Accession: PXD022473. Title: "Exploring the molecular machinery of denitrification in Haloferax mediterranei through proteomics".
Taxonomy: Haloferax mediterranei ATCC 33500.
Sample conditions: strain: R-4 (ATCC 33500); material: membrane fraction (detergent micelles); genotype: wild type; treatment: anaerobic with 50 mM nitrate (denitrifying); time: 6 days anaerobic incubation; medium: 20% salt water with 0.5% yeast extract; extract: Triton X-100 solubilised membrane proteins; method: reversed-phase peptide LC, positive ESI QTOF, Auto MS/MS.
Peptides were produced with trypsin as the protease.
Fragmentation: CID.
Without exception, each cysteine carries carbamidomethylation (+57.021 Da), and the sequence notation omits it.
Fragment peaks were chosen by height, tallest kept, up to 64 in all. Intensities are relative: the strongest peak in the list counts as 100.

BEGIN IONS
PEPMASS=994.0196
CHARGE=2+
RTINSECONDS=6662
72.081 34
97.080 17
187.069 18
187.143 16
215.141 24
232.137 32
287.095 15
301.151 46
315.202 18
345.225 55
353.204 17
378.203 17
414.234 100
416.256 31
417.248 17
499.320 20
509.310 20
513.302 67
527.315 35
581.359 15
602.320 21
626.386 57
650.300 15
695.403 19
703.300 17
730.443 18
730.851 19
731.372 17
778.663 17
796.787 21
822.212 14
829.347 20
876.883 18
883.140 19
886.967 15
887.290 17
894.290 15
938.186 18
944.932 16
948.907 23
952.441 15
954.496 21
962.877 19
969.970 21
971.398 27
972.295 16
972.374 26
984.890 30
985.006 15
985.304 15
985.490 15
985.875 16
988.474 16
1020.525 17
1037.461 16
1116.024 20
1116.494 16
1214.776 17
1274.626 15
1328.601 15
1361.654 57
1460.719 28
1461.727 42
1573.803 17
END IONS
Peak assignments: 72.08 immonium V; 187.07 internal DA; 187.14 a2; 215.14 b2; 232.14 y2; 301.15 internal TGAA; 345.23 y3; 414.23 b5; 416.26 y4; 499.32 a6; 509.31 b6-H2O; 527.32 b6; 602.32 y6; 626.39 b7; 695.40 b8-H2O; 730.85 y14²⁺; 731.37 y7; 886.97 y18²⁺; 985.01 parent-H2O²⁺; 985.49 parent-NH3²⁺; 1274.63 y12; 1361.65 y13; 1460.72 y14; 1461.73 y14 iso1; 1573.80 y15
Plausible peptides:
  ITGAAIVSDLDSIEDAALGR, 99%
Mass error: -1.2 ppm | Intensity explained: 51% | Bonds covered: 10 of 19 | Order not shown by the fragments: I1-T2, G3-A5, D9-I13, D15-A16, G19-R20